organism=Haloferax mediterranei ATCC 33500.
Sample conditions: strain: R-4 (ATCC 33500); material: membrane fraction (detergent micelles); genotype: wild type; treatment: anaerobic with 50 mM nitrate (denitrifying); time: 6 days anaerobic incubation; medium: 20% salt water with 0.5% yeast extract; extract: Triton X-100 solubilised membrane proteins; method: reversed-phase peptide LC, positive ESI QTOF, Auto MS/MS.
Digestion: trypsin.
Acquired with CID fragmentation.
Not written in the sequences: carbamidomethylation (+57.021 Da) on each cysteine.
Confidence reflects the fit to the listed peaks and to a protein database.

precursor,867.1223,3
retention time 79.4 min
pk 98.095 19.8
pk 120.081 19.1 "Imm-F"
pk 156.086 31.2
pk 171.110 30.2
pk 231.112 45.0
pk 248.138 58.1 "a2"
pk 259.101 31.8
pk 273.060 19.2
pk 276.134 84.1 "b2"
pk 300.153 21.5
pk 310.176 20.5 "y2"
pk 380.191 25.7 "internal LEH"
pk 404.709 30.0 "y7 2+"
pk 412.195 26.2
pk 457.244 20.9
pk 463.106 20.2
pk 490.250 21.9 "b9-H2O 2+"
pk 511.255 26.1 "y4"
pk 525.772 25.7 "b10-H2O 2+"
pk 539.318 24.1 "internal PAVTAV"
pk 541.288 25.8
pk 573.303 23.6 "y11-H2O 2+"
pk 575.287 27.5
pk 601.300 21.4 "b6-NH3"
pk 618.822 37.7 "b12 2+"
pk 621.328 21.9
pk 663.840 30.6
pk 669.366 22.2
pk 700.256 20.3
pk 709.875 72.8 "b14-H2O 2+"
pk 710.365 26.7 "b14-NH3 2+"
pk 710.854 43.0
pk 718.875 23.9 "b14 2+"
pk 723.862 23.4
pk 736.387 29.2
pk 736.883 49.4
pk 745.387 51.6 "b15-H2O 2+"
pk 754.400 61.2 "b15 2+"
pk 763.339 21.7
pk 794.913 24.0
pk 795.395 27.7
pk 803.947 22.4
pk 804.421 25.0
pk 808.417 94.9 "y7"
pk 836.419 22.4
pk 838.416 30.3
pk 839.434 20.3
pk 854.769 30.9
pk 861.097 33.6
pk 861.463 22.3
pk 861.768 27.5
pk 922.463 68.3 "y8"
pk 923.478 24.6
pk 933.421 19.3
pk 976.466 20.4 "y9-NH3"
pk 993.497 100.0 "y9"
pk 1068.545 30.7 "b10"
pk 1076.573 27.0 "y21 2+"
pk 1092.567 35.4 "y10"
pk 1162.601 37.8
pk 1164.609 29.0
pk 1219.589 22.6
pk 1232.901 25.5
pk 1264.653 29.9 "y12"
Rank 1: QFTAGILEHAPAVTAVANPTVNSYK (confidence 0.98)
Mods: none | Molecular formula: C117H183N31O36 | Calculated monoisotopic mass: 2598.3442 Da | Mass error: +0.3 ppm | Matched intensity: 51% | Bonds covered: 12 of 24 | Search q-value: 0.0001 | Taxon: Haloferax mediterranei | Order not shown by the fragments: Q1-F2, T3-A4, G5-A10, P11-A12, P19-V21, N22-S23, Y24-K25